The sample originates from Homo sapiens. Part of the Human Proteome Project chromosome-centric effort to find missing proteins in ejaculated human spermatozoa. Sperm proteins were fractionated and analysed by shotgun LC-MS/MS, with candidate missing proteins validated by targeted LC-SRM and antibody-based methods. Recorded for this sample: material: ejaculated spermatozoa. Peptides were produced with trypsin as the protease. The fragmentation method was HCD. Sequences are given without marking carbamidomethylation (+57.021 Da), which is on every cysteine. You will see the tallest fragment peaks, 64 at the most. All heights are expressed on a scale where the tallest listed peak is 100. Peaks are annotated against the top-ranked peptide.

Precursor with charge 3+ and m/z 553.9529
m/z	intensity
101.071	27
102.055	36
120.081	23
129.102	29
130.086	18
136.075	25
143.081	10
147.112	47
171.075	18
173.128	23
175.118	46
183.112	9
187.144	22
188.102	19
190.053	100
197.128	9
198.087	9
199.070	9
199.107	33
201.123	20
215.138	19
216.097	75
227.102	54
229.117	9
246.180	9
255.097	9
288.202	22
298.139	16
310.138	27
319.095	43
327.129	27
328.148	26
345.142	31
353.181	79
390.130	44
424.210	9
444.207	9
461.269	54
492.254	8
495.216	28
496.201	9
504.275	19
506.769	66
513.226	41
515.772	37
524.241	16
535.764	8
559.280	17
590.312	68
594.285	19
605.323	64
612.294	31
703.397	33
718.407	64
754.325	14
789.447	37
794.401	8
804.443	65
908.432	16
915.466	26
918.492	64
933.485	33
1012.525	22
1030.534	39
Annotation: {"101.07": "immonium Q", "102.06": "immonium E", "129.10": "y1-18", "130.09": "y1-17", "147.11": "y1", "188.10": "a2", "198.09": "b2-18", "199.07": "b2-17", "216.10": "b2", "246.18": "y2", "310.14": "int PET-18", "327.13": "b3-18", "328.15": "int PET", "345.14": "b3", "444.21": "b4", "461.27": "y4", "506.77": "y9-18^2", "513.23": "b5-18", "515.77": "y9^2", "590.31": "y5", "612.29": "b6-18", "703.40": "y6", "804.44": "y7", "915.47": "y8-18", "933.49": "y8", "1012.53": "y9-18", "1030.53": "y9"}
Putative IDs:
- NTEVSVPETLESQVK [confident]
Modifications: none; Cleavages seen: 11 of 14; Source protein: Testis-expressed basic protein 1 (TSBP1, Q5SRN2); Location: 460-474; Taxon: Homo sapiens